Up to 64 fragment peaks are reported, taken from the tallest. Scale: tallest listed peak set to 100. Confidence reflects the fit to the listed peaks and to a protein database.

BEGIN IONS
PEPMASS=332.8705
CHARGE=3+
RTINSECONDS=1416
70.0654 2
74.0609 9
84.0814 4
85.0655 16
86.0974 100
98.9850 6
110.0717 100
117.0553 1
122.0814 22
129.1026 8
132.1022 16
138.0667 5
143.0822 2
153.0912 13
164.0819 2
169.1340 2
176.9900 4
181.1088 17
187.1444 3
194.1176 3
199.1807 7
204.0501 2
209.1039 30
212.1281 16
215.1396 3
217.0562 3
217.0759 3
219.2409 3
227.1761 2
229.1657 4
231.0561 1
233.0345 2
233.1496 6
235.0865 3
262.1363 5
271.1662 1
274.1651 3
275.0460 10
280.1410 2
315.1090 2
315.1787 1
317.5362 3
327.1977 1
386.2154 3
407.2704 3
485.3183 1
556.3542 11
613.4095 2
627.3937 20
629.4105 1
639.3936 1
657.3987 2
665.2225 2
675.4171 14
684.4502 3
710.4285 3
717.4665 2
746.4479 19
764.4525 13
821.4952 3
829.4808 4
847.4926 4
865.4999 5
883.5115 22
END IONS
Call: HAASRIKTI
ID confidence: near certain
Mods: none | Elemental formula: C43H77N15O12 | Precursor mass error: +2.1 ppm | Bonds covered: 4 of 8
Annotation:
74.0609: immonium T
84.0814: immonium K-NH3
86.0974: immonium L/I
110.0717: immonium H
132.1022: y1
143.0822: internal AA
181.1088: a2
209.1039: b2
215.1396: y2-H2O
233.1496: y2
280.1410: b3
315.1787: internal ASR
327.1977: parent-NH3³⁺
386.2154: internal AASR
485.3183: internal SRIK
613.4095: y5-NH3
717.4665: y6
746.4479: b7-H2O
764.4525: b7
847.4926: b8-H2O
865.4999: b8

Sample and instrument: Species: Homo sapiens. The sample: extract: MHC class I immunoprecipitated peptides. The peptides under study were measured in the absence of a protease digestion step. The instrument used was orbitrap.